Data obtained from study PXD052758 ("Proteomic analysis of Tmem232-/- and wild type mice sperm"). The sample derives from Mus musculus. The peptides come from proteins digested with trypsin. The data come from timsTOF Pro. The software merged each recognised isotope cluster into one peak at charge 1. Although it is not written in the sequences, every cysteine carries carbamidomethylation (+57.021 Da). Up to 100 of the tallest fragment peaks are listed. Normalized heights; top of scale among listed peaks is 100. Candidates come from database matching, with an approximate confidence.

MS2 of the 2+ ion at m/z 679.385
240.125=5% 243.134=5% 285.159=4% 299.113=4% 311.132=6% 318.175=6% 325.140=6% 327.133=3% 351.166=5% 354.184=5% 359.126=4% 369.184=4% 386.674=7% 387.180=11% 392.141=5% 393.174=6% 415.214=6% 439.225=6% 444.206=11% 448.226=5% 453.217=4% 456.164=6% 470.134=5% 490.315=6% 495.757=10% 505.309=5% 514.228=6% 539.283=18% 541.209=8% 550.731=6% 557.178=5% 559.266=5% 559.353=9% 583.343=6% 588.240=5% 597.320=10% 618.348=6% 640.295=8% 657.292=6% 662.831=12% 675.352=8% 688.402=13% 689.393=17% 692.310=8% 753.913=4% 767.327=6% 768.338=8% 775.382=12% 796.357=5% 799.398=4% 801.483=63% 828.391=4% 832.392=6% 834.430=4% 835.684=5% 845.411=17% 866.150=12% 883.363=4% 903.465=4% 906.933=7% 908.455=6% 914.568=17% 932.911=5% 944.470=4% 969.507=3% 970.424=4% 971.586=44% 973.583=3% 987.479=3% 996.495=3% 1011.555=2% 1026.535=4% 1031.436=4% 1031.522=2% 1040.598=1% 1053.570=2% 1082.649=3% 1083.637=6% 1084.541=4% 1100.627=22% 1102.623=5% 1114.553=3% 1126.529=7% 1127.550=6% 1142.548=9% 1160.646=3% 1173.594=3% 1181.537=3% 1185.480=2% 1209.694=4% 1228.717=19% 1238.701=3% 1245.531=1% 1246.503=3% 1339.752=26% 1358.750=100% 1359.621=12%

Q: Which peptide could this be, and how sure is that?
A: EKEGILEAVTIR (near certain)

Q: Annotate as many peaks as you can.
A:
559.353  y5+
688.402  y6+
801.483  y7+
914.568  y8+
971.586  y9+
1100.627  y10+
1228.717  y11+
387.180  b3+
444.206  b4+
969.507  b9+
369.184  b3-H2O+
539.283  b5-H2O+

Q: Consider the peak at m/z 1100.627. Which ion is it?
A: m/z 1100.627 is assigned as y10+, that is, the last 10 residues (EGILEAVTIR), charge 1+.

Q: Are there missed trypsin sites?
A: 1 missed, following K2.

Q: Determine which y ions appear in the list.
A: y5, y6, y7, y8, y9, y10 and y11.

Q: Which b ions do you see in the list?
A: b3, b4 and b9.